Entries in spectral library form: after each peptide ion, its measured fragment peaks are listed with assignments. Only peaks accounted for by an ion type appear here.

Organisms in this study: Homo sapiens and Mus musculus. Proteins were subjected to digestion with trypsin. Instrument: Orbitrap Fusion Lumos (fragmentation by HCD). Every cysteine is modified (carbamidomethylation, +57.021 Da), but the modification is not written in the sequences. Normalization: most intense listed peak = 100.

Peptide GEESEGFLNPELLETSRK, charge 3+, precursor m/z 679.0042
159.08 40 a2
187.07 57 b2
199.07 11 int. ES-H2O
217.08 9 int. ES
228.13 7 int. LN
316.11 14 b3
318.18 9 int. GFL
385.14 14 b4-H2O
432.22 6 int. GFLN
491.29 11 y4
514.18 6 b5-H2O
536.80 35 y9^2+
585.31 6 y10-NH3^2+
593.83 26 y10^2+
620.34 19 y5
650.37 32 y11^2+
723.90 13 y12^2+
733.42 24 y6
752.41 55 y13^2+
808.43 7 y14-NH3^2+
816.93 16 y14^2+
817.43 18 y14^2+ 13C
846.50 17 y7
860.45 34 y15^2+
915.97 9 y16-H2O^2+
924.97 14 y16^2+
925.47 19 y16^2+ 13C
975.55 7 y8
1072.60 100 y9
1169.62 6 y10-NH3
1186.64 33 y10
1299.73 11 y11
Assignment confidence: confident, 99%

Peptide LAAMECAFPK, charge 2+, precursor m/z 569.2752
147.11 10 y1
157.13 38 a2
185.13 41 b2
226.16 5 y2-H2O
244.17 30 y2
256.17 18 b3
391.23 10 y3
441.70 6 y7^2+
462.27 6 y4
492.16 4 int. AMEC
622.30 16 y5
751.34 40 y6
882.38 42 y7
953.42 100 y8
1024.46 43 y9
Assignment confidence: confident, 99%

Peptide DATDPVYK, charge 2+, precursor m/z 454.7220
147.11 10 y1
159.08 81 a2
169.13 6 int. PV-CO
187.07 26 b2
189.09 2 int. TD-CO
197.13 8 int. PV
199.07 4 int. TD-H2O
217.08 5 int. TD
253.65 4 y4^2+
270.11 4 b3-H2O
288.12 4 b3
292.17 5 y2-H2O
310.18 43 y2
312.16 4 int. DPV
314.14 4 int. TDP
360.19 8 int. PVY
385.14 4 b4-H2O
388.20 5 y7-H2O^2+
409.25 5 y3
413.20 8 int. TDPV
445.72 7 p-H2O^2+
506.30 100 y4
581.26 3 b6-H2O
621.32 21 y5
722.37 59 y6
793.41 2 y7
Assignment confidence: confident, 99%